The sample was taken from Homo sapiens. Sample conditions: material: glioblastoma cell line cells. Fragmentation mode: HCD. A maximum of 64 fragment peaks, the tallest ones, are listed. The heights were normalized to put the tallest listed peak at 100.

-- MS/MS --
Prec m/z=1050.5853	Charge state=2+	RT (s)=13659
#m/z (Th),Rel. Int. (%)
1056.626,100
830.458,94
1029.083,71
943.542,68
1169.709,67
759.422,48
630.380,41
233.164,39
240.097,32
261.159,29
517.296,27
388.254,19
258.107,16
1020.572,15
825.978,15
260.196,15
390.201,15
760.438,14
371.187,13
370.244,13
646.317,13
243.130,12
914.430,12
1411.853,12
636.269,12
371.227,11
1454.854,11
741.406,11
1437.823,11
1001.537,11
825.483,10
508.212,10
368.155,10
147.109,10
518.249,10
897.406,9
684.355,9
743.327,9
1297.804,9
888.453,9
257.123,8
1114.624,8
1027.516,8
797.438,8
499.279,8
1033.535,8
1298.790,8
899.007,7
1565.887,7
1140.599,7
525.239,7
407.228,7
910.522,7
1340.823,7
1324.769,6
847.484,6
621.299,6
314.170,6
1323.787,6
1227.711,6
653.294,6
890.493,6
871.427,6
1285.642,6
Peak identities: y2+ +LK at 260.20; y3+ +Q at 388.25; y4+ +E at 517.30; y5+ +L at 630.38; y6+ +E at 759.42; y7+ +A at 830.46; y8+ +L at 943.54; y9+ +L at 1056.63; y10+ +I at 1169.71; y12+ +NK[Carbamyl] at 1454.85; b2+ +FL at 261.16; b3+ +E at 390.20; b5+ +QQ at 646.32; y3-H2O+ at 370.24; y3-NH3+ at 371.23; y6-H2O+ at 741.41; y11-NH3+ at 1323.79; y12-NH3+ at 1437.82; b6-NH3+ at 743.33; b7-NH3+ at 914.43; b8-NH3+ at 1027.52; b9-NH3+ at 1140.60; a2+ at 233.16; int EQ-H2O at 240.10; int QQ at 257.12; int EQ at 258.11; int LAE at 314.17
Sequence: FLEQQNK[Carbamyl]ILLAELEQLK, confident
Modifications: carbamylation on K7
Elemental formula: C95H158N24O29
Theoretical neutral mass: 2099.1627 Da
Mass error: -3.1 ppm
Matched intensity: 65%
Backbone bonds with an ion: 12 of 16